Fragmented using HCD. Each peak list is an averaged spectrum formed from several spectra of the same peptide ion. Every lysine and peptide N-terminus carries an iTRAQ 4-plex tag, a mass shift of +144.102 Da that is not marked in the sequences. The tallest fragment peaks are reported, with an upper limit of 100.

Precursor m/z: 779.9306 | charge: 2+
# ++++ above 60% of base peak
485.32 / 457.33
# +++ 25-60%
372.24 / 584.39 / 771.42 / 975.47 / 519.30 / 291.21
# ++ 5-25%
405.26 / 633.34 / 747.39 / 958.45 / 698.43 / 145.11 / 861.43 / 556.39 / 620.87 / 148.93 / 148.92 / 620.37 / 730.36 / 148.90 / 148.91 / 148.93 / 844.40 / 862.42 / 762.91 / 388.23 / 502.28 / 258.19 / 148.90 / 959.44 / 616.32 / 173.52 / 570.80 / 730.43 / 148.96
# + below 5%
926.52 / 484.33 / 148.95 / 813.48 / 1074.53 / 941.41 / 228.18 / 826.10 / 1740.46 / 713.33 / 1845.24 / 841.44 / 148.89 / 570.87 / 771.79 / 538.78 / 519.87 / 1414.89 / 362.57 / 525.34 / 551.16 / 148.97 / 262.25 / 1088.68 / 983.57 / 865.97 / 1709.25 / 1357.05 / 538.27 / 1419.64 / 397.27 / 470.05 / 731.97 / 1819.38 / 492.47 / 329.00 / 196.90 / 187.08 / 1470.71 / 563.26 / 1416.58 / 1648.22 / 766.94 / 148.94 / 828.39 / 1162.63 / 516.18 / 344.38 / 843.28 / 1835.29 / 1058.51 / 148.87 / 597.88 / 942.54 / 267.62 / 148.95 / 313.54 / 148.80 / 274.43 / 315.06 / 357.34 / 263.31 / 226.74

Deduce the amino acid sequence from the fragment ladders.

Precursor record: m/z 779.9306 | charge 2+ | neutral mass 1557.847 Da.

y-ion ladder, read starting at the C-terminus, from H2O plus a proton (19.018):
y1 291.21: +272.19 = K(+144.10)
y2 405.26: +114.05 = N
y3 519.30: +114.04 = N
y4 633.34: +114.04 = N
y5 747.39: +114.05 = N
y6 861.43: +114.04 = N
y7 975.47: +114.04 = N
y8 1074.53: +99.06 = V
Whole peptide (MH+) minus the last y ion: 484.32 = a gap (residues unknown)

b series, read from the N-terminus, starting from a proton (1.007):
b1 258.19: +257.18 = L/I with the terminal +144.10
b2 372.24: +114.05 = N
b3 485.32: +113.08 = L/I
b4 584.39: +99.07 = V
b5 698.43: +114.04 = N
b7 926.52: +228.09 = a mass that would fit M + P, or N + N

Result: LNLVNNNNNNK, 1557.847 Da (calculated). Note that the steps do not separate L from I.

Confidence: secure, 99%
Labelled peaks:
b3: 485.32
a3: 457.33
b2: 372.24
b4: 584.39
p-NH3^2: 771.42
y7: 975.47
y3: 519.30
y1: 291.21
y2: 405.26
y4: 633.34
y5: 747.39
y7-NH3: 958.45
b5: 698.43
intact tag: 145.11
y6: 861.43
a4: 556.39
y5-NH3: 730.36
y6-NH3: 844.40
y6 iso1: 862.42
y2-NH3: 388.23
y3-NH3: 502.28
b1: 258.19
y7-NH3 iso1: 959.44
y4-NH3: 616.32
b7: 926.52
y8: 1074.53